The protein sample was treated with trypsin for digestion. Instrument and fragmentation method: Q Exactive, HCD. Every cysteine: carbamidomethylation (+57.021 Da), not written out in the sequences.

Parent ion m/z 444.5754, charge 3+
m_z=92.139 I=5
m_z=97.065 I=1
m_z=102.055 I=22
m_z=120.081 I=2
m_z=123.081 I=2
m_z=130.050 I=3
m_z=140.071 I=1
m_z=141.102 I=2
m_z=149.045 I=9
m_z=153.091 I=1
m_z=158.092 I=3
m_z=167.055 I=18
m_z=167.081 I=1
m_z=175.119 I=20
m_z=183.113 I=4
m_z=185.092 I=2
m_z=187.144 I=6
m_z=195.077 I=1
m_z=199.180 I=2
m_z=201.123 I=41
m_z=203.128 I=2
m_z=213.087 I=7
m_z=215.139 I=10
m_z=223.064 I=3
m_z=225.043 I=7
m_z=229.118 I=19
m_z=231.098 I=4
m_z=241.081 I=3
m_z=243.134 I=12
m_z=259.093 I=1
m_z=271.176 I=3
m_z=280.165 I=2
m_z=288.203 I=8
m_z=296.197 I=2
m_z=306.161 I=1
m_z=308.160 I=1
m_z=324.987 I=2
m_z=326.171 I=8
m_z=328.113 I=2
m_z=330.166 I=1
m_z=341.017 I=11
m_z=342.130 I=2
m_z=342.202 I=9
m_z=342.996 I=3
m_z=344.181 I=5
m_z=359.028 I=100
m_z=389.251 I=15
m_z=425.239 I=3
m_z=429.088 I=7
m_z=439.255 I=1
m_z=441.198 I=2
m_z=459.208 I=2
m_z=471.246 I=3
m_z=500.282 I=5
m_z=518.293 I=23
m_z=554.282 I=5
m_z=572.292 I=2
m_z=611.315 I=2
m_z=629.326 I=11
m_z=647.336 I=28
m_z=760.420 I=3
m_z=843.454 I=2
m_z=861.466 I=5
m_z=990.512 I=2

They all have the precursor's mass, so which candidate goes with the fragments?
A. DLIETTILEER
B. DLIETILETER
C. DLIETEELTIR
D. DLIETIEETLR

D
b and y ions matched: 8 for A, 9 for B, 10 for C and 12 for D.

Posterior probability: 99%
Annotation: imm. E 102.06, y1-NH3 158.09, y1 175.12, int TI-CO 187.14, a2 201.12, int ET-H2O 213.09, int TI 215.14, b2 229.12, int ET 231.10, int EE-H2O 241.08, int IE 243.13, int EE 259.09, y2-NH3 271.18, y2 288.20, int IET-H2O 326.17, b3 342.20, int IET 344.18, y3 389.25, b4 471.25, y4-H2O 500.28, y4 518.29, b5-H2O 554.28, b5 572.29, y5-H2O 629.33, y5 647.34, y6 760.42, y7-H2O 843.45, y7 861.47, y8 990.51